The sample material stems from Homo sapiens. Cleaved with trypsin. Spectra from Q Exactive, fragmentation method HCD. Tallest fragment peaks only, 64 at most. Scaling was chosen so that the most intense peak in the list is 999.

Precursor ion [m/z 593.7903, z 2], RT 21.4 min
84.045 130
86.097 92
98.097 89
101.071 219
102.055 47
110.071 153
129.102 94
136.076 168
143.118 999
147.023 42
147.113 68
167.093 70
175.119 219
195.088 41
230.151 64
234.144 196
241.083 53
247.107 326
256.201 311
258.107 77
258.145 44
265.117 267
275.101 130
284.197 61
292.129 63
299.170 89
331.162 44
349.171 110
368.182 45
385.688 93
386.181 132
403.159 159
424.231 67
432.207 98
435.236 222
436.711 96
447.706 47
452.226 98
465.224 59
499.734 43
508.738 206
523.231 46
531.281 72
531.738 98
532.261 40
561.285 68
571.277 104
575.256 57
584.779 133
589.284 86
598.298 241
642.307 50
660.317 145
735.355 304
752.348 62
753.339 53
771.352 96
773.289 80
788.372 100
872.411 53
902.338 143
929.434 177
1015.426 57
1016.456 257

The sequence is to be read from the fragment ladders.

The precursor appears at m/z 593.7903 with charge 2+; its neutral mass is 1185.566 Da.

Series: y; read from: C-terminus; start: water plus a proton (19.018):
y1 175.119: +156.101 = R
y3 435.236: +260.117 = perhaps L/I + M(+15.99), or P + Y (order unknown)
y4 598.298: +163.062 = Y
y5 735.355: +137.057 = H
y6 872.411: +137.056 = H
y7 929.434: +57.023 = G
y8 1016.456: +87.022 = S
From: last y ion; to: whole peptide (MH+); difference: 170.12 = L/I with the terminal +57.02

For the b series, read from the N-terminus and start from a proton (1.007):
b2 258.145: +257.138 = perhaps E + K, or R + T (order unknown)
b4 452.226: +194.081 = perhaps G + H (order unknown)
b5 589.284: +137.058 = H
b6 752.348: +163.064 = Y
From the last b ion to the whole peptide (MH+, less water): 416.21 = an unread stretch

Sequence with mass gaps: (cam)-LSGHHY<260.117>R. L is written for L/I.

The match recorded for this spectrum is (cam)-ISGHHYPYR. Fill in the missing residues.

260.117 = PY (calculated 260.116)
Whole peptide: calculated 1185.568 Da, measured 1185.566.

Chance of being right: 85%
Fragment annotation: 175.119 -> y1; 435.236 -> y3; 598.298 -> y4; 735.355 -> y5; 368.182 -> y5 2+; 872.411 -> y6; 436.711 -> y6 2+; 929.434 -> y7; 465.224 -> y7 2+; 1016.456 -> y8; 508.738 -> y8 2+; 258.145 -> b2; 452.226 -> b4; 589.284 -> b5; 752.348 -> b6; 499.734 -> y8-H2O 2+; 571.277 -> b5-H2O; 143.118 -> a1; 230.151 -> a2; 424.231 -> a4; 561.285 -> a5; 584.779 -> precursor-H2O 2+; 167.093 -> int. GH-CO; 195.088 -> int. GH; 86.097 -> imm(L/I); 110.071 -> imm(H); 136.076 -> imm(Y)